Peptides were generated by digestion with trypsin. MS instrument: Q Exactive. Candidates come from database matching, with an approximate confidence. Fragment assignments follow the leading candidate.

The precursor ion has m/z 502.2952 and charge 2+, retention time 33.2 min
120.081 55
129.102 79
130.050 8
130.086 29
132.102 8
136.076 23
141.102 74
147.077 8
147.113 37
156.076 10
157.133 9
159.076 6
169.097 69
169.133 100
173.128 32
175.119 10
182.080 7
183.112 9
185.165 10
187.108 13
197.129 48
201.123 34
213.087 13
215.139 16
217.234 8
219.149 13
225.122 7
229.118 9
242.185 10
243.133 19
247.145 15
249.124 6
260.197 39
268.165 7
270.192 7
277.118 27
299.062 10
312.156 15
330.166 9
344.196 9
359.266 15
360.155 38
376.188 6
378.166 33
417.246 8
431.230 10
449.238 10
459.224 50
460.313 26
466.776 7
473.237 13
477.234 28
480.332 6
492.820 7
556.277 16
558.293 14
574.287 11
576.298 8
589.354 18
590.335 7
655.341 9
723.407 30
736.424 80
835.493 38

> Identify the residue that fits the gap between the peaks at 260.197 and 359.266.
They sit 99.069 apart, and that matches valine (V) (residue mass 99.068).

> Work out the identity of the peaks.
147.113 (y1); 260.197 (y2); 359.266 (y3); 460.313 (y4); 589.354 (y5); 736.424 (y6); 835.493 (y7); 466.776 (y8++); 169.097 (b2); 268.165 (b3); 129.102 (y1-H2O); 130.086 (y1-NH3); 242.185 (y2-H2O); 141.102 (a2); 312.156 (int ETV-H2O); 330.166 (int ETV); 344.196 (int PVF); 360.155 (int FET-H2O); 376.188 (int VFE); 378.166 (int FET); 473.237 (int PVFE); 477.234 (int VFET); 574.287 (int PVFET); 120.081 (immonium F)

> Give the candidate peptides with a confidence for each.
APVFETVIK - confident

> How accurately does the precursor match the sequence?
Theory gives m/z 502.2948; the error is then +0.9 ppm.

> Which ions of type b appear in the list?
b2 and b3.